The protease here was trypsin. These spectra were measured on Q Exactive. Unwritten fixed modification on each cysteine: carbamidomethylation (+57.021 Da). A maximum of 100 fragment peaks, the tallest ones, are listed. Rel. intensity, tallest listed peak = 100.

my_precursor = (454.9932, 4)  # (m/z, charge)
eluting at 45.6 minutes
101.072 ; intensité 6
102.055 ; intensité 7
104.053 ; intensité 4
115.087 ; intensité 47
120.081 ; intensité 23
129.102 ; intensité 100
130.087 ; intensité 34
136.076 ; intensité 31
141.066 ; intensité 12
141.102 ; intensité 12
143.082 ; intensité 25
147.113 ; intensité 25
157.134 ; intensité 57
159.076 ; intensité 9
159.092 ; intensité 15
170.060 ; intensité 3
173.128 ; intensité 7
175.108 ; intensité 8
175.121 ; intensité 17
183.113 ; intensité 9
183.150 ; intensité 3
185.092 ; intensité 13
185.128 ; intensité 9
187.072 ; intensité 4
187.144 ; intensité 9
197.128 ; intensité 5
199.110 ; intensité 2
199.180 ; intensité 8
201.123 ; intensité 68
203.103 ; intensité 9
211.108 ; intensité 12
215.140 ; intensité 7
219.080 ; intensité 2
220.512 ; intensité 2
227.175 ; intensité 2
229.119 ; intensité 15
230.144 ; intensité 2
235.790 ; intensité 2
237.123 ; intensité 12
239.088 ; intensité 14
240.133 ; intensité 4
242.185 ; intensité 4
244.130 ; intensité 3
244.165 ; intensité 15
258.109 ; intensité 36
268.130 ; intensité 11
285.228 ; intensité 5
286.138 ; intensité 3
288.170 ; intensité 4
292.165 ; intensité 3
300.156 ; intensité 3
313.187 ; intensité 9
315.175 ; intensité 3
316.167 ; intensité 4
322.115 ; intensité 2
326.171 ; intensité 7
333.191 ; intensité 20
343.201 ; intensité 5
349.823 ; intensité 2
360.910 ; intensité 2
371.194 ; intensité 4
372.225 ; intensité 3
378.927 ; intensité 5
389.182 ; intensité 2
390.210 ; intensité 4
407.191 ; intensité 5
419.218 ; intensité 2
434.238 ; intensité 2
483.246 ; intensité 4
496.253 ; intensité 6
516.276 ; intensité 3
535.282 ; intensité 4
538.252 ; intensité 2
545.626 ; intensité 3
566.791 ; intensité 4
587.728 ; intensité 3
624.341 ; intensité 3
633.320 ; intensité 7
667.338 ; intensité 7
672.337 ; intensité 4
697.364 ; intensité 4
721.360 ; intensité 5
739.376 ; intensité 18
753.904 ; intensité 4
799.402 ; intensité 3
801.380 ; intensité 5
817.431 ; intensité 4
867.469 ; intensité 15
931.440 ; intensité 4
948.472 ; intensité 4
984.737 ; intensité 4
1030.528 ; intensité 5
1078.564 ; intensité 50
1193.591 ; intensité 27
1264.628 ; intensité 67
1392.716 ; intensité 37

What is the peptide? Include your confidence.
AADLLTTTYKDKYWK, probability 99%

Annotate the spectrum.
{"a2": 115.087, "y1-H2O": 129.102, "y1-NH3": 130.087, "imm Y": 136.076, "b2": 143.082, "y1": 147.113, "imm W": 159.092, "b3": 258.109, "internal ADL": 300.156, "y2-NH3": 316.167, "y2": 333.191, "b4": 371.194, "internal KDK": 372.225, "internal YKD": 407.191, "y6++": 434.238, "y3": 496.253, "internal YKDK": 535.282, "y4": 624.341, "y10++": 667.338, "y5-H2O": 721.360, "y5": 739.376, "y6": 867.469, "y7": 1030.528, "b10": 1078.564, "b11": 1193.591}

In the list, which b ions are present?
b2, b3, b4, b10 and b11.

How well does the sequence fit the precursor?
From the calculated m/z, 454.9925, an error of +1.6 ppm follows.